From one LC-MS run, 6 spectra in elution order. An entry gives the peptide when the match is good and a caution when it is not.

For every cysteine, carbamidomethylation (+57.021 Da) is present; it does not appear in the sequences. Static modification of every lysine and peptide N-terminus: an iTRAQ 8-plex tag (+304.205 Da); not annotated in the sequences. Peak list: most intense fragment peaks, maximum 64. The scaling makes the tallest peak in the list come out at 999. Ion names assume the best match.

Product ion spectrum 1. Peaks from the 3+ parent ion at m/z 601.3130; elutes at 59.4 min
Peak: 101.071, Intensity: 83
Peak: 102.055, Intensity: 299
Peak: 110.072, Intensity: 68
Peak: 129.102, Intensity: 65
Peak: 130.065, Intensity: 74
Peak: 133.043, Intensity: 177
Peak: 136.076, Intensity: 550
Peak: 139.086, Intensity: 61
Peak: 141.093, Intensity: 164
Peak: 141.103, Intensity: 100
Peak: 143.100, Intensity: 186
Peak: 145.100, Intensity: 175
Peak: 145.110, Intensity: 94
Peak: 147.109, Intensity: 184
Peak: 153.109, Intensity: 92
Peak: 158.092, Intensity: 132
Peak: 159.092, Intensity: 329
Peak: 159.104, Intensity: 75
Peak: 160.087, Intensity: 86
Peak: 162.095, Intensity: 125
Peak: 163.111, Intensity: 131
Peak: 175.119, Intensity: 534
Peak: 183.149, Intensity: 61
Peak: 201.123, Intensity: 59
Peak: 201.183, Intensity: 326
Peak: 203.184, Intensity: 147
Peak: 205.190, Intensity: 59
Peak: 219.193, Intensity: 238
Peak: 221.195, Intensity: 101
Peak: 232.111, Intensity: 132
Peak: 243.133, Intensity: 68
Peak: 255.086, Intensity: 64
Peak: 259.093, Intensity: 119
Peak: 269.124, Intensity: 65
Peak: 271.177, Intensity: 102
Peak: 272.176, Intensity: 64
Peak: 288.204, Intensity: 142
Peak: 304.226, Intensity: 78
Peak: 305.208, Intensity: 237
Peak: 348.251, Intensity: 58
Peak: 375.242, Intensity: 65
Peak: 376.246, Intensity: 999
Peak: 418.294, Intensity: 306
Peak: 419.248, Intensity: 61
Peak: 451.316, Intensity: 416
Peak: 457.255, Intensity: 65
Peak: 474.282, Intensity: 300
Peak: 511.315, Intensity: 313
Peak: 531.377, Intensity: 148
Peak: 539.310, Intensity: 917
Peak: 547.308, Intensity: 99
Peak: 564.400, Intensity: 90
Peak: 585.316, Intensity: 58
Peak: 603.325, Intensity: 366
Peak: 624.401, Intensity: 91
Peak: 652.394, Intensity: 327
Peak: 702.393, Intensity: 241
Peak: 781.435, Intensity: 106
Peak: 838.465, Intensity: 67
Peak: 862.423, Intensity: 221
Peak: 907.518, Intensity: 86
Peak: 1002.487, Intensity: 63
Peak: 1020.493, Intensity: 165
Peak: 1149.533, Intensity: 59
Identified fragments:
175.119  y1+
288.204  y2+
474.282  y3+
603.325  y4+
702.393  y5+
862.423  y6+
1020.493  y8+
1149.533  y9+
376.246  b1+
539.310  b2+
652.394  b3+
781.435  b4+
838.465  b5+
158.092  y1-NH3+
271.177  y2-NH3+
457.255  y3-NH3+
585.316  y4-H2O+
1002.487  y8-H2O+
348.251  a1+
511.315  a2+
624.401  a3+
243.133  internal LE
102.055  imm E
133.043  imm C(cam)
136.076  imm Y
159.092  imm W
Interpretation: AYLEGTCVEWLR isolated at M+1
Certainty: 99%
Could also be: none found
Matched intensity: 59% | Source protein: HLA class I histocompatibility antigen, C alpha chain (HLA-C, P10321) | Position in protein: 182-193 | Residues whose order the peaks leave open: none

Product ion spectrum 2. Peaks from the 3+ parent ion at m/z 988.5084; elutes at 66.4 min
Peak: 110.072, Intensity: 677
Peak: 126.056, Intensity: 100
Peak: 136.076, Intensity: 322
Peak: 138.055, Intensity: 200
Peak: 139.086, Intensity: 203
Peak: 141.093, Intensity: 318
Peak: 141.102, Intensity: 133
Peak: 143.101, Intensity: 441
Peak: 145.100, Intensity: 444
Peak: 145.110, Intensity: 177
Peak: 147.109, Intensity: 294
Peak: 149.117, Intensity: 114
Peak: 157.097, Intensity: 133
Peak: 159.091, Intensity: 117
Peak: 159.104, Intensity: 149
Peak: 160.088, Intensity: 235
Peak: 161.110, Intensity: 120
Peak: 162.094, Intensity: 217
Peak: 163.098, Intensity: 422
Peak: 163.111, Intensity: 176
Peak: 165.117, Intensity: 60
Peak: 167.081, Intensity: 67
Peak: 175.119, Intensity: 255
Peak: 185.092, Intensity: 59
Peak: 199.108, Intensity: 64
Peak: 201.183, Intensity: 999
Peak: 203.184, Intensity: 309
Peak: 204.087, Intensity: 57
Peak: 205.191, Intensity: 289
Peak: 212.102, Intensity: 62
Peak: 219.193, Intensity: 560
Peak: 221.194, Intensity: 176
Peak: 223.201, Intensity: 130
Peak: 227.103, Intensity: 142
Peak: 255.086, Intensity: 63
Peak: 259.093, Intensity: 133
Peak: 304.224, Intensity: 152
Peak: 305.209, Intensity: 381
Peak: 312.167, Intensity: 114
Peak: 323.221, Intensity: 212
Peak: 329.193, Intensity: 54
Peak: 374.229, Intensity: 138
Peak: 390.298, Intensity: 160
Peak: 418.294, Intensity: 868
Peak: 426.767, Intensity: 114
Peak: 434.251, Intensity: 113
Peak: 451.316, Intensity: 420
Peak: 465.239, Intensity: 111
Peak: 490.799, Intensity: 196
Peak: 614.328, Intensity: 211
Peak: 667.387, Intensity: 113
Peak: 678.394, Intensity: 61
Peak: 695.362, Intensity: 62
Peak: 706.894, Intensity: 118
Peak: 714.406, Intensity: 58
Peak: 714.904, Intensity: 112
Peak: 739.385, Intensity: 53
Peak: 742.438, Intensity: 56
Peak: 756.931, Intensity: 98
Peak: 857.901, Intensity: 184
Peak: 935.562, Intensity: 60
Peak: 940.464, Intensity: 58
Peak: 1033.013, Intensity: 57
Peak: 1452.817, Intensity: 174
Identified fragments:
175.119  y1+
329.193  y3+
614.328  y6+
940.464  y8+
490.799  b3++
678.394  b6++
706.894  b7++
312.167  y3-NH3+
136.076  imm Y
Interpretation: QKDFLDGVYAFEYYPSTPGR isolated at M+2
Certainty: 70%
Could also be: none found

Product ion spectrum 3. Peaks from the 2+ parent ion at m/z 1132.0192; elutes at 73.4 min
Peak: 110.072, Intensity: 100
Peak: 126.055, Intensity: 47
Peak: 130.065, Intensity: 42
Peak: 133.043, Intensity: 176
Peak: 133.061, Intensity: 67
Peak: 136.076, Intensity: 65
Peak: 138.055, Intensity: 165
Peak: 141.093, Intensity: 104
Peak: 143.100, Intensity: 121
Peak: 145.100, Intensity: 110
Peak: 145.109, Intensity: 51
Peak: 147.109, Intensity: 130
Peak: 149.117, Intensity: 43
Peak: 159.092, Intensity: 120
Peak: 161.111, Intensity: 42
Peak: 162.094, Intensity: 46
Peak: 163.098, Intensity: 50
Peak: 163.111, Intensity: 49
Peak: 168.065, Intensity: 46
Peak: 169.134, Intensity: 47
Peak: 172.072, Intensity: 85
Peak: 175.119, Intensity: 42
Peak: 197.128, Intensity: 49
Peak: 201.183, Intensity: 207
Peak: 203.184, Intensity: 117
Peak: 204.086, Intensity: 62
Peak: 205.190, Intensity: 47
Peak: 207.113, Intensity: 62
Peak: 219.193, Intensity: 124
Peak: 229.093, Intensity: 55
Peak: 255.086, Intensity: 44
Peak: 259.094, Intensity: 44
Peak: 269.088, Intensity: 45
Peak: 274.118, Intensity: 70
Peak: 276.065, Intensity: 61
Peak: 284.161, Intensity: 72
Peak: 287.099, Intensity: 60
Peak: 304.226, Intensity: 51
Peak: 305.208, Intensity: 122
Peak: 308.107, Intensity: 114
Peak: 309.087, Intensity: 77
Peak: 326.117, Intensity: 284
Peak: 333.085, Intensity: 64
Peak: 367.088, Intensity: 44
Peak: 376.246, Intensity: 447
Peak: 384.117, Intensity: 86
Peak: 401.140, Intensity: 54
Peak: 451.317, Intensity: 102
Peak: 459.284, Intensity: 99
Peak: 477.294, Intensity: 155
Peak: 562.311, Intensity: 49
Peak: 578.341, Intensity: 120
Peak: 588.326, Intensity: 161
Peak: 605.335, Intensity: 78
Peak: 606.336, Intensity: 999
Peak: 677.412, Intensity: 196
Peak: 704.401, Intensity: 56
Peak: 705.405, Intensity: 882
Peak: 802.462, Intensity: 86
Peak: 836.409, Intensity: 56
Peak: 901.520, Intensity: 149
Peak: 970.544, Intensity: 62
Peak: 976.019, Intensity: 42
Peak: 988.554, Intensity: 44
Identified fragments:
326.117  y2+
376.246  b1+
477.294  b2+
606.336  b3+
705.405  b4+
802.462  b5+
901.520  b6+
988.554  b7+
459.284  b2-H2O+
588.326  b3-H2O+
970.544  b7-H2O+
578.341  a3+
677.412  a4+
169.134  internal VP-CO
172.072  internal NG
197.128  internal VP
229.093  internal NN
274.118  internal SW
276.065  internal DC
284.161  internal PVS
287.099  internal NGD
333.085  internal GDC
401.140  internal NNGD
133.043  imm C(cam)
159.092  imm W
305.208  tag ion
Interpretation: ATEVPVSWESFNNGDCF
Certainty: 99%
Could also be: none found
Error: +1.4 ppm | Matched intensity: 63% | Termini: one end was not made by the enzyme | Residues whose order the peaks leave open: W8-D15, C16-F17

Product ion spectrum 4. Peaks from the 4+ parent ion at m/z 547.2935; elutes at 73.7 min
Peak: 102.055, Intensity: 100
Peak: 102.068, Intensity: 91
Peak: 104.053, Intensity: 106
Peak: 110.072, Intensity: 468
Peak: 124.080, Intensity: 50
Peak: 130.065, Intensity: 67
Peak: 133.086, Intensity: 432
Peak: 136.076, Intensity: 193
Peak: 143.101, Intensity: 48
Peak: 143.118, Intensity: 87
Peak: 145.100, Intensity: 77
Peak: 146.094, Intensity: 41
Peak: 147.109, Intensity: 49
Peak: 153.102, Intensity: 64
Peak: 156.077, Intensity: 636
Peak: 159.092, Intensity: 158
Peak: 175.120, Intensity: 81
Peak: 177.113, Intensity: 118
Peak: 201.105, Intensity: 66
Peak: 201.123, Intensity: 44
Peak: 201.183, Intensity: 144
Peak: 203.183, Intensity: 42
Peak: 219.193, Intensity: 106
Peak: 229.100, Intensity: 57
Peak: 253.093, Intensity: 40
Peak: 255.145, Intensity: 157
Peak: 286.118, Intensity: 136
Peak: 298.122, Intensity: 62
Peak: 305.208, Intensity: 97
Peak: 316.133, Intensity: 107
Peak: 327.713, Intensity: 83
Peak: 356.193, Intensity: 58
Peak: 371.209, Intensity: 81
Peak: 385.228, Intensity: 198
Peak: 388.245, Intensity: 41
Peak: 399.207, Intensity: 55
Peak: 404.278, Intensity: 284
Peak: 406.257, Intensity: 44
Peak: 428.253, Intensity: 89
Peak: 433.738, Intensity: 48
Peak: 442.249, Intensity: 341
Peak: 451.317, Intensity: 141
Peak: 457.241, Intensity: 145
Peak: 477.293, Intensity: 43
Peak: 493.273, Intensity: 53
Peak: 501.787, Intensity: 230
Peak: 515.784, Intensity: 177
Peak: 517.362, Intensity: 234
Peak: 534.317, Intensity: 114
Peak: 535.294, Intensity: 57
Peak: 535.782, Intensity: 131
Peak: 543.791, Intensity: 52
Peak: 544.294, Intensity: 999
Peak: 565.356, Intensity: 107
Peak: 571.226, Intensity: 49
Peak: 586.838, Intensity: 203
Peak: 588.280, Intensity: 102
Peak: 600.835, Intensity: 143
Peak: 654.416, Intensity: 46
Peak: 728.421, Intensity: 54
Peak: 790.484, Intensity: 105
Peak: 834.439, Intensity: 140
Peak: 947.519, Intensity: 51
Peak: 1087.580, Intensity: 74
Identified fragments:
156.077  y1+
255.145  y2+
356.193  y3+
457.241  y4+
588.280  y5+
404.278  b1+
517.362  b2+
654.416  b3+
327.713  b3++
385.228  b4++
442.249  b5++
515.784  b6++
1087.580  b7+
544.294  b7++
600.835  b8++
433.738  b5-NH3++
535.294  b7-H2O++
535.782  b7-NH3++
201.123  internal TV
253.093  internal HD
102.055  imm E
104.053  imm M
110.072  imm H
Interpretation: VIHDNFGIVEGLMTTVH
Certainty: 99%
Could also be: none found
Error: -2.7 ppm | Matched intensity: 54% | Source protein: Glyceraldehyde-3-phosphate dehydrogenase (GAPDH, P04406) | Position in protein: 163-179 | Termini: one end was not made by the enzyme | Residues whose order the peaks leave open: V9-L12

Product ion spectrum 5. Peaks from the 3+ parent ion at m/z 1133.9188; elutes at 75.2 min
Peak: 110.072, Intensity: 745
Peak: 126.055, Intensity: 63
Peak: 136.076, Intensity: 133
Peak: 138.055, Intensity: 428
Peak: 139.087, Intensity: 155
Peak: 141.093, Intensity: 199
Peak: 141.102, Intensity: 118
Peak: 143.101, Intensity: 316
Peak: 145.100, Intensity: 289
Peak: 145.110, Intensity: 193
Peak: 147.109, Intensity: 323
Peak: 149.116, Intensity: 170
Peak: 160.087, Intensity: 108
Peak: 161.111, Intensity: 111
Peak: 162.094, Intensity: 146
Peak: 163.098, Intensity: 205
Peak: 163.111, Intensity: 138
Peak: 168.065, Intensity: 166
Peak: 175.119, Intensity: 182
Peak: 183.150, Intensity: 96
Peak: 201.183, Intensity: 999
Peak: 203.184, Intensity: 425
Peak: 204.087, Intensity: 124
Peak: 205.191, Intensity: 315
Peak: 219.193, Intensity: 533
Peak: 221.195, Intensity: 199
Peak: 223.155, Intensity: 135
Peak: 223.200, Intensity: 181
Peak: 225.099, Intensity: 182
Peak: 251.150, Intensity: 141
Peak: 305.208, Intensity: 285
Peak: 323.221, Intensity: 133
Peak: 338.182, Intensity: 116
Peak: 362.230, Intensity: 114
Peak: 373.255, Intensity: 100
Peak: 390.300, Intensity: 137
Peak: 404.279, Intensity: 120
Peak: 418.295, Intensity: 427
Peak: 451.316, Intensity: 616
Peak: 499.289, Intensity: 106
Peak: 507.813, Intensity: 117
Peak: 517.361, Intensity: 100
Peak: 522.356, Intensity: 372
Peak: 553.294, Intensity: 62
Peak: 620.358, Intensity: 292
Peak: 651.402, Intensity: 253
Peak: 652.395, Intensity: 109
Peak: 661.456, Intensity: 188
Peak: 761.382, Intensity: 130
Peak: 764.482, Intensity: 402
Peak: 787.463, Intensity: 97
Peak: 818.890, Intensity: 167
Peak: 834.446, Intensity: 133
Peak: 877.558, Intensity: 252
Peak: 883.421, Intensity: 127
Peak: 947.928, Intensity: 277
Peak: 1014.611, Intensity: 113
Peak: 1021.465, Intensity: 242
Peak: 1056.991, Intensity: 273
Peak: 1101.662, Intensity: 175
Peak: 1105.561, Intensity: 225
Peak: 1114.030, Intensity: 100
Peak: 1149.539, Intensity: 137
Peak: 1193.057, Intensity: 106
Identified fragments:
451.316  y1+
522.356  y2+
651.402  y3+
764.482  y4+
877.558  y5+
1014.611  y6+
507.813  y6++
1101.662  y7+
418.295  b1+
620.358  b3+
834.446  b5+
1105.561  b7+
553.294  b7++
761.382  b11++
818.890  b12++
883.421  b13++
947.928  b14++
1021.465  b15++
1056.991  b16++
390.300  a1+
338.182  internal SHL
110.072  imm H
Interpretation: LSDVDRDGMLDDEEFALASHLIEAK isolated at M+2
Certainty: 99%
Could also be: none found
Matched intensity: 40% | Source protein: EH domain-containing protein 2 (EHD2, Q9NZN4) | Position in protein: 492-516 | Residues whose order the peaks leave open: S2-D3, V4-D5, R6-D7, G8-D11, L17-A18

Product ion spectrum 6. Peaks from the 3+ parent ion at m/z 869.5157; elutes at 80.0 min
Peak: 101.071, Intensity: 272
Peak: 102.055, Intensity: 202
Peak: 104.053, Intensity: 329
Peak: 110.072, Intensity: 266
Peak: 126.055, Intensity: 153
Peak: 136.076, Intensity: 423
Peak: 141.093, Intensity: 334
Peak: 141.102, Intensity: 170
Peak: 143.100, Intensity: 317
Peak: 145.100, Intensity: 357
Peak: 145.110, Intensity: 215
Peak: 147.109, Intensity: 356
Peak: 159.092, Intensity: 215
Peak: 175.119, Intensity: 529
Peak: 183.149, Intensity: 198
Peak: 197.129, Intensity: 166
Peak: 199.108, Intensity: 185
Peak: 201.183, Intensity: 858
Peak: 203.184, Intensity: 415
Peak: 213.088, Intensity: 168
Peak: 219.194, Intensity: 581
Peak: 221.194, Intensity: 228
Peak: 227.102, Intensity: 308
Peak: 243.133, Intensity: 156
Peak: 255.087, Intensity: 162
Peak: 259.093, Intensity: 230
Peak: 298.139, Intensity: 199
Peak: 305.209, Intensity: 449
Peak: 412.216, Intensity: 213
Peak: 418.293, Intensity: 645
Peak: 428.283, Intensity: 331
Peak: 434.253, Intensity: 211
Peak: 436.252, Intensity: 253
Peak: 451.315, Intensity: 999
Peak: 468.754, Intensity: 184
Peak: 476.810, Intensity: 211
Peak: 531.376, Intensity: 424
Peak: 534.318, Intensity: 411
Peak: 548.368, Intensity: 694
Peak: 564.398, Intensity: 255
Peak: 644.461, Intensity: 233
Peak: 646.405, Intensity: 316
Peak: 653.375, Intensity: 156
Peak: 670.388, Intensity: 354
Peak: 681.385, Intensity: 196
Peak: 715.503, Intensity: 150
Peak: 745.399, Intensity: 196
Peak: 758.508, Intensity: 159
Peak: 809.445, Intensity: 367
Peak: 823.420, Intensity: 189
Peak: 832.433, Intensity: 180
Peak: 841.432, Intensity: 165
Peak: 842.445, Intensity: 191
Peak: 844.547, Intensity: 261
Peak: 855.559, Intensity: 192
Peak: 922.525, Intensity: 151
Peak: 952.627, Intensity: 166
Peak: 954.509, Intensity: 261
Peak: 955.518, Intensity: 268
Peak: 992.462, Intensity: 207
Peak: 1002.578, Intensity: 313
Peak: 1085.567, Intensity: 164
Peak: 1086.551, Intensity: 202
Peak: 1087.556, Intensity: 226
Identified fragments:
451.315  y1+
548.368  y2+
758.508  y4+
855.559  y5+
428.283  y5++
952.627  y6+
476.810  y6++
418.293  b1+
531.376  b2+
646.405  b3+
1002.578  b6+
298.139  internal PEA
101.071  imm Q
102.055  imm E
305.209  tag ion
Interpretation: LLDLENIQIPEAPPPIPK isolated at M+1
Certainty: 95%
Could also be: none found
Matched intensity: 30% | Source protein: Engulfment and cell motility protein 2 (ELMO2, Q96JJ3) | Position in protein: 691-708 | Residues whose order the peaks leave open: L4-N6, I7-A12, P15-I16

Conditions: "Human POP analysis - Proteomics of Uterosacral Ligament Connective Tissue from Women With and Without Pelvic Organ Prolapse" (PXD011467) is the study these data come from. The sample comes from Homo sapiens. Tissue ground in liquid nitrogen, extracted in SDS/DTT/Tris buffer at 95 °C with sonication, tryptic digestion, iTRAQ labelling, LC-MS/MS on a Q Exactive. The peptides result from digestion with trypsin. The data come from Q Exactive.